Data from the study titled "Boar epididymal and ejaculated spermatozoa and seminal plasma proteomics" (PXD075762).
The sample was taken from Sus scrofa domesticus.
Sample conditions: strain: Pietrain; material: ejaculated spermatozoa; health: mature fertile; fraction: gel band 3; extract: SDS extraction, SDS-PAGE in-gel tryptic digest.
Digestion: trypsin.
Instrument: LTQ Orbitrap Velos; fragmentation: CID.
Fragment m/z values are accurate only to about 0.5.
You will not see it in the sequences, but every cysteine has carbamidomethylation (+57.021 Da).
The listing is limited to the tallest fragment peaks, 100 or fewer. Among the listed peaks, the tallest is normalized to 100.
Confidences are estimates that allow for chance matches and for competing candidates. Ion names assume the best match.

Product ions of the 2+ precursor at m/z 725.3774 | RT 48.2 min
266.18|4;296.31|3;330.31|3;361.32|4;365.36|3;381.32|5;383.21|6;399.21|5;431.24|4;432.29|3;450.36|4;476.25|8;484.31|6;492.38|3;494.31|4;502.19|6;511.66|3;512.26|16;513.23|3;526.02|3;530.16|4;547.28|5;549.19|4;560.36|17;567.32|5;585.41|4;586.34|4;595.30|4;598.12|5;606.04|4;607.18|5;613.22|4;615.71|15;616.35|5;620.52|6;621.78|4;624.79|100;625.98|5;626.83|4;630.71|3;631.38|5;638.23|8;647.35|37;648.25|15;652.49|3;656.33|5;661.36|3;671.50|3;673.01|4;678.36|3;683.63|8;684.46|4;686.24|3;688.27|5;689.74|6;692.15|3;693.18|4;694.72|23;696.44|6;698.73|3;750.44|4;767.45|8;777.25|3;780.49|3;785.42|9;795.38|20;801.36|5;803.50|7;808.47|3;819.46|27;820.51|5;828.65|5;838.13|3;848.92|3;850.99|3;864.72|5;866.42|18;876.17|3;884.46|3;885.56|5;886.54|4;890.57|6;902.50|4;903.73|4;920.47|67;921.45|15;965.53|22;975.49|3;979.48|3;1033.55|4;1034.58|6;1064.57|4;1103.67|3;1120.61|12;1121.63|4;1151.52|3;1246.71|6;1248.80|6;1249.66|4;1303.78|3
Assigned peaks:
mz,ion
431.24,y(4)+
560.36,y(5)+
647.35,y(6)+
819.46,y(8)+
920.47,y(9)+
1033.55,y(10)+
1120.61,y(11)+
330.31,b(3)+
631.38,b(6)+
803.50,b(8)+
890.57,b(9)+
1246.71,b(12)+
1303.78,b(13)+
902.50,y(9)-H2O+
399.21,b(4)-H2O+
512.26,b(5)-H2O+
785.42,b(8)-H2O+
513.23,b(5)-H2O+ iso1
648.25,y(6)+ iso1
820.51,y(8)+ iso1
921.45,y(9)+ iso1
1121.63,y(11)+ iso1
Leading candidate: SLESITTASENIGK
Assignment confidence: high, 99%
Molecular formula: C60H104N16O25; Share of listed intensity explained: 35%; Precursor neutral mass: 1448.740 Da; Residues the ladder does not order: S1-E3, T7-A8, N11-I12